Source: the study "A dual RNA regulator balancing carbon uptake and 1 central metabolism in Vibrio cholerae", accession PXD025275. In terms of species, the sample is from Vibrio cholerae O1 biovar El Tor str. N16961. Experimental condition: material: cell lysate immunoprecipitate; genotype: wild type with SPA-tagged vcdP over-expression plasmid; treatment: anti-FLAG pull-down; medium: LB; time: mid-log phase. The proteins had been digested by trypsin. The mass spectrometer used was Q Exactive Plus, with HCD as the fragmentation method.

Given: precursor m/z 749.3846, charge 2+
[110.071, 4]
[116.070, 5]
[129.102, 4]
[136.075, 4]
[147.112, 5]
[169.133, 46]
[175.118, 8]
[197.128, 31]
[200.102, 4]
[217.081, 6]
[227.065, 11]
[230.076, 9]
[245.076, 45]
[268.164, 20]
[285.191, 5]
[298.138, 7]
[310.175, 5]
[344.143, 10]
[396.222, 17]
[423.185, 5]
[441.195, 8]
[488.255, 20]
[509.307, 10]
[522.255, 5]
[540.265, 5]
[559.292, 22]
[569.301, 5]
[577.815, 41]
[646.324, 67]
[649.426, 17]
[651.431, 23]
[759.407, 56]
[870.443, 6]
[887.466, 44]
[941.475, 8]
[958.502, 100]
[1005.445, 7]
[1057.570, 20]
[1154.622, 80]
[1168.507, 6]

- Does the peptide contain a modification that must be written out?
  No, none.

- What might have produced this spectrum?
  EDVPVAQLSAGQQR, probability 0.99

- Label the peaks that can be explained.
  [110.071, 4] unknown
[116.070, 5] unknown
[129.102, 4] unknown
[136.075, 4] unknown
[147.112, 5] unknown
[169.133, 46] internal VP-CO
[175.118, 8] y1
[197.128, 31] internal VP
[200.102, 4] internal AQ
[217.081, 6] a2
[227.065, 11] b2-H2O
[230.076, 9] unknown
[245.076, 45] b2
[268.164, 20] internal PVA
[285.191, 5] unknown
[298.138, 7] unknown
[310.175, 5] unknown
[344.143, 10] b3
[396.222, 17] internal PVAQ
[423.185, 5] b4-H2O
[441.195, 8] b4
[488.255, 20] y4
[509.307, 10] internal PVAQL
[522.255, 5] b5-H2O
[540.265, 5] b5
[559.292, 22] y5
[569.301, 5] y11-NH3 2+
[577.815, 41] y11 2+
[646.324, 67] y6
[649.426, 17] unknown
[651.431, 23] unknown
[759.407, 56] y7
[870.443, 6] y8-NH3
[887.466, 44] y8
[941.475, 8] y9-NH3
[958.502, 100] y9
[1005.445, 7] unknown
[1057.570, 20] y10
[1154.622, 80] y11
[1168.507, 6] unknown

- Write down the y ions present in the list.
  y1, y4, y5, y6, y7, y8, y9, y10 and y11.

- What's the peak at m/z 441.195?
  Peak at m/z 441.195, assigned b4: the first 4 residues (EDVP), charge 1+.

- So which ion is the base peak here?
  That's y9 at m/z 958.502, in other words the last 9 residues (AQLSAGQQR), charge 1+.